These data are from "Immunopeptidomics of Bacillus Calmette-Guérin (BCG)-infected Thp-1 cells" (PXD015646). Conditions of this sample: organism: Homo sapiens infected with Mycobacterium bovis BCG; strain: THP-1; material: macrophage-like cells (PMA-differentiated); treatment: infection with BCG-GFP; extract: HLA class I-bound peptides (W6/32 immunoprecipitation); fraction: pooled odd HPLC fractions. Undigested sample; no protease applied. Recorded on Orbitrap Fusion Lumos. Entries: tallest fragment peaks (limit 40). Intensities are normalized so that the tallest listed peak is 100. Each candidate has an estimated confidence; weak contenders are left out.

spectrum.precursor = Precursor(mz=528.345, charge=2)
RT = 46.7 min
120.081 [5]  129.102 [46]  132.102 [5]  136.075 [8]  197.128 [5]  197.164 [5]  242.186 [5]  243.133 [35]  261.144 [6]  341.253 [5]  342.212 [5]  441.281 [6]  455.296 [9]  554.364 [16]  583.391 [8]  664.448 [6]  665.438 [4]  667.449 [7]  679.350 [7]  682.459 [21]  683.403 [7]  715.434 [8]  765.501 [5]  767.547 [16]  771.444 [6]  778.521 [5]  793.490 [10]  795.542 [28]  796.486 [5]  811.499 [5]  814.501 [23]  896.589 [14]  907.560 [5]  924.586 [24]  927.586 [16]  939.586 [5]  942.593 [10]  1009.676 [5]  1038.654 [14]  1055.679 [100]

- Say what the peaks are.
  y1 +L at 132.102 | y2 +E at 261.144 | y6 at 715.434 | y7 +V at 814.501 | y8 +L at 927.586 | b2 +KL at 242.186 | b3 +V at 341.253 | b4 +N at 455.296 | b5 +K at 583.391 | b6 +V at 682.459 | b7 +I at 795.542 | b8 +E at 924.586 | y2-H2O at 243.133 | y7-H2O at 796.486 | b6-H2O at 664.448 | b6-NH3 at 665.438 | b7-NH3 at 778.521 | b8-NH3 at 907.560 | a7 at 767.547 | a8 at 896.589 | precursor at 1055.679 | internal VNK at 342.212 | internal VNKV at 441.281

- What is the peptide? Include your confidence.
  KLVNKVIEL
Conf.: 99%

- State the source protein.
  Rab3 GTPase-activating protein non-catalytic subunit (RAB3GAP2, Q9H2M9, Homo sapiens), residues 1359 to 1367.

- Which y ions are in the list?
  y1, y2, y6, y7 and y8.